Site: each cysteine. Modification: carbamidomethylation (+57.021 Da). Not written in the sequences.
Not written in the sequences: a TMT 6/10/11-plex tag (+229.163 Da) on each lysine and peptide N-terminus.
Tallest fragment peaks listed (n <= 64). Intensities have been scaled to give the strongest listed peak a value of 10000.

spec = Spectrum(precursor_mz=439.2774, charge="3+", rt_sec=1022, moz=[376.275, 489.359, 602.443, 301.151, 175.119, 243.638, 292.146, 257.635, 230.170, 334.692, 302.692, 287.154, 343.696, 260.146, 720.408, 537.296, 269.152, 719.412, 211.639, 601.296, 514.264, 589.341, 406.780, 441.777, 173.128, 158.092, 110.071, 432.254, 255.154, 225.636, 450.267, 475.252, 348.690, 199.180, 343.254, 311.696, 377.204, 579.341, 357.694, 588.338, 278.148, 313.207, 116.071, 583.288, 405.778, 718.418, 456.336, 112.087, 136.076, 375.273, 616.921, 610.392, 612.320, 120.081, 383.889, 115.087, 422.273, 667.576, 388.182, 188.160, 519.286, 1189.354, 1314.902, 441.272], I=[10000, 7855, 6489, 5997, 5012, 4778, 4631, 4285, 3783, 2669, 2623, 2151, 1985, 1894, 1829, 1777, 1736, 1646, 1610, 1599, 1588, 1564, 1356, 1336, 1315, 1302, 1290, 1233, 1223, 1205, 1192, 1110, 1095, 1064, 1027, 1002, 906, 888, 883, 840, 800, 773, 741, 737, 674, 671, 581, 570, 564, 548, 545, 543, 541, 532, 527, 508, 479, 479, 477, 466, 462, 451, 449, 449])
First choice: M[Oxidation]HSILIK, probability 0.99
Modified residues: oxidation on M1
Formula: C54[13C]8H108N12[15N]2O14S
Theoretical neutral mass: 1314.8099 Da
Precursor error: +0.3 ppm
Bonds covered: 6 of 6
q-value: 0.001
Measured neutral mass: 1314.810 Da
Ion assignments: 110.071 = Imm-H, 230.170 = tag ion, 257.635 = b2++, 292.146 = b3-H2O++, 301.151 = b3++, 348.690 = b4-H2O++, 357.694 = b4++, 376.275 = y1, 377.204 = b1, 450.267 = b2-CH4SO, 489.359 = y2, 514.264 = b2, 537.296 = b3-CH4SO, 583.288 = b3-H2O, 601.296 = b3, 602.443 = y3

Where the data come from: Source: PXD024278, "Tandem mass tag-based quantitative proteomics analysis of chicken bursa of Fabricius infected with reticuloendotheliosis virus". Sample origin: Gallus gallus. The sample: strain: specific-pathogen-free chicken; material: bursa of Fabricius; fraction: 8. The protein sample was treated with trypsin for digestion. Spectra from Q Exactive Plus, fragmentation method HCD.